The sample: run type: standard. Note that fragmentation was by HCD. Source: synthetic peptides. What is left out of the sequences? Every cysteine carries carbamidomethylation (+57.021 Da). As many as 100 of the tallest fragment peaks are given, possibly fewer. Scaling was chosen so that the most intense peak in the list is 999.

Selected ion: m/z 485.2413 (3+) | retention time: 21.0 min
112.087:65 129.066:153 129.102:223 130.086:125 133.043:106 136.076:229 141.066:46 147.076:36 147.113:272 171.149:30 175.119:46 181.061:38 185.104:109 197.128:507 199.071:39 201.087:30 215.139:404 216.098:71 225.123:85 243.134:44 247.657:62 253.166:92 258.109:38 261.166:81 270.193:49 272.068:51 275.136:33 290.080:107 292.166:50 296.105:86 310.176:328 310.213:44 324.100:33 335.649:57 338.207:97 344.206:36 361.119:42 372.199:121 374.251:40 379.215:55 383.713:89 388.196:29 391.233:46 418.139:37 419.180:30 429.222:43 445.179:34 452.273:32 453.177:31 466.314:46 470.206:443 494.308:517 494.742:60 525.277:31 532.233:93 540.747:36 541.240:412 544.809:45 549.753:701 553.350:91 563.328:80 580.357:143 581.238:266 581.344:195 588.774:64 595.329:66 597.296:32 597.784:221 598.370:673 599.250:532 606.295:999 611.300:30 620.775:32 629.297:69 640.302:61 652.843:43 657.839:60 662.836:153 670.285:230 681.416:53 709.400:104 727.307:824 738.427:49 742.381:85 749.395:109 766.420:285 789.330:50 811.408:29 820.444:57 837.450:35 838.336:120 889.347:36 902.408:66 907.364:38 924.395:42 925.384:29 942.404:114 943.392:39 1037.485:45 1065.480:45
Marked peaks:
606.295  y10++
727.307  y6+
549.753  y9++
599.250  y4+
494.308  b4-H2O+
470.206  y3+
541.240  y9-NH3++
215.139  a2+
310.176  y2+
766.420  b7-H2O+
147.113  y1+
581.238  y4-H2O+
670.285  y5+
136.076  imm Y
129.102  y1-H2O+
597.784  y10-NH3++
581.344  b5-H2O+
129.066  GA internal
662.836  y11++
130.086  y1-NH3+
372.199  RSQ internal
838.336  y7-NH3+
942.404  y8+
290.080  EC internal
133.043  imm C(cam)
709.400  b6-H2O+
338.207  b3-H2O+
383.713  b7-H2O++
296.105  CY-CO internal
225.123  b2-H2O+
216.098  SQ internal
112.087  imm R-NH3
247.657  b4-H2O++
335.649  y5++
272.068  EC-H2O internal
292.166  y2-H2O+
270.193  LR internal
243.134  b2+
429.222  RSQG internal
924.395  y8-H2O+
361.119  AEC internal
258.109  GAE internal
418.139  GAEC internal
540.747  y9-H2O++
147.076  y2-NH3++
837.450  b8-H2O+
324.100  CY internal
597.296  y10-H2O++
453.177  y3-NH3+
201.087  AE internal
419.180  y7-H2O++
Assignment: ELLRSQGAECYK (prob. 99%)
Molecular formula: C61H100N18O21S
Matched intensity: 72%
Bond coverage: 10 of 11
Order not shown by the fragments: S5-Q6